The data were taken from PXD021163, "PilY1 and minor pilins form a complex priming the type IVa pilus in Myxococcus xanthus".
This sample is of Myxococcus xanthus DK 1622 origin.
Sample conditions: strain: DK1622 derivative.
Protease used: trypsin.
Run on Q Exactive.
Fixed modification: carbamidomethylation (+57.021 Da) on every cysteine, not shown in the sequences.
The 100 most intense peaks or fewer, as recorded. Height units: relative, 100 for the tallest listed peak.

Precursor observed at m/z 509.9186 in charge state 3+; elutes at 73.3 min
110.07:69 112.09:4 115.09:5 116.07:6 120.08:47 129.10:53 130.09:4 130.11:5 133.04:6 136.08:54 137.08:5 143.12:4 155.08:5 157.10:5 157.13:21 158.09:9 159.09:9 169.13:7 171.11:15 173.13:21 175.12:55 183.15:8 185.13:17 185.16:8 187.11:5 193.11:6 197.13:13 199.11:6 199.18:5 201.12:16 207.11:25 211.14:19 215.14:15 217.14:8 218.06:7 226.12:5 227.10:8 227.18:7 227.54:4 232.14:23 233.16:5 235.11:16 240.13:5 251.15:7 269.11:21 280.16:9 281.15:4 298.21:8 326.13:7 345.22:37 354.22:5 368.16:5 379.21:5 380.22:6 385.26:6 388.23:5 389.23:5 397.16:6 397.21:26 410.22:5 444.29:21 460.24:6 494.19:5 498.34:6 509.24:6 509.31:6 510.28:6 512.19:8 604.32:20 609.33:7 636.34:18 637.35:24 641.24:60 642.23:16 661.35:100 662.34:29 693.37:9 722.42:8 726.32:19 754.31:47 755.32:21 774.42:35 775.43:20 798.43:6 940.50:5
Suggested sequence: HMGADELLGCVLGR
Estimated confidence: firm
Mods: only the fixed ones | Chemical formula: C63H106N20O20S2 | Mass error: +0.4 ppm | Bond coverage: 11 of 13 | Source protein: Response regulator (MXAN_7024, Q1CWT6) | Protein positions: 245-258 | Species: Myxococcus xanthus
Fragment matches: 175.12 y1, 232.14 y2, 345.22 y3, 444.29 y4, 604.32 y5, 661.35 y6, 774.42 y7, 269.11 b2, 397.16 b4, 512.19 b5, 641.24 b6, 754.31 b7, 158.09 y1-NH3, 379.21 y7-NH3^2, 494.19 b5-H2O, 726.32 a7, 143.12 internal-LG-CO, 171.11 internal-LG, 199.18 internal-LL-CO, 218.06 internal-GC, 227.18 internal-LL, 110.07 Imm-H, 112.09 Imm-R-NH3, 133.04 Imm-C(cam), 642.23 b6 iso1, 662.34 y6 iso1, 755.32 b7 iso1, 775.43 y7 iso1